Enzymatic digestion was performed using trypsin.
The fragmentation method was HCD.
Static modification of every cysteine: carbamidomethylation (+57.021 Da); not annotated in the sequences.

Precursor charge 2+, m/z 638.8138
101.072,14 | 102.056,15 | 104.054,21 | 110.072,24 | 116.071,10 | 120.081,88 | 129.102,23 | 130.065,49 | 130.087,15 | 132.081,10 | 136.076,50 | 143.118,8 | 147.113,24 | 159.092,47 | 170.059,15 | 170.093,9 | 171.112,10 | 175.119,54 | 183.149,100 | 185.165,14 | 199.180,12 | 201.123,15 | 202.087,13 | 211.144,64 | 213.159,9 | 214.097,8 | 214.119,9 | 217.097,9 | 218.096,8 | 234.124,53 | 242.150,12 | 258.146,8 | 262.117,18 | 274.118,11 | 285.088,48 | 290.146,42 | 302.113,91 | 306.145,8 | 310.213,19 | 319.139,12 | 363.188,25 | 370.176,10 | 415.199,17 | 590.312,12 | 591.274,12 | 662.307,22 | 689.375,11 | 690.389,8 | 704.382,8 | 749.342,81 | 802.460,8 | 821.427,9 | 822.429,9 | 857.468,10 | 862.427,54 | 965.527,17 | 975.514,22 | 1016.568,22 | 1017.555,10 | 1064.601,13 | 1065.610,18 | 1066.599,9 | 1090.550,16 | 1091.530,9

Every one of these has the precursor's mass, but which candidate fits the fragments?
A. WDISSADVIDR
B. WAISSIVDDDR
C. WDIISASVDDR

C, that is, WDIISASVDDR.

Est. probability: 99%
Interpreted peaks:
| m/z | ion |
|---|---|
| 302.113 | b2 |
| 749.342 | y7 |
| 862.427 | y8 |
| 175.119 | y1 |
| 159.092 | W immonium |
| 290.146 | y2 |
| 662.307 | y6 |
| 975.514 | y9 |
| 415.199 | b3 |
| 1090.550 | y10 |
| 591.274 | y5 |
| 274.118 | a2 |
| 258.146 | ASV internal |
Probable second peptide in the scan: NFGAALEIVTDK, 2+, precursor 639.34. Ions: y1 147.113, b2 262.117, b3 319.139, y3 363.188, y6 704.382, y10 1016.568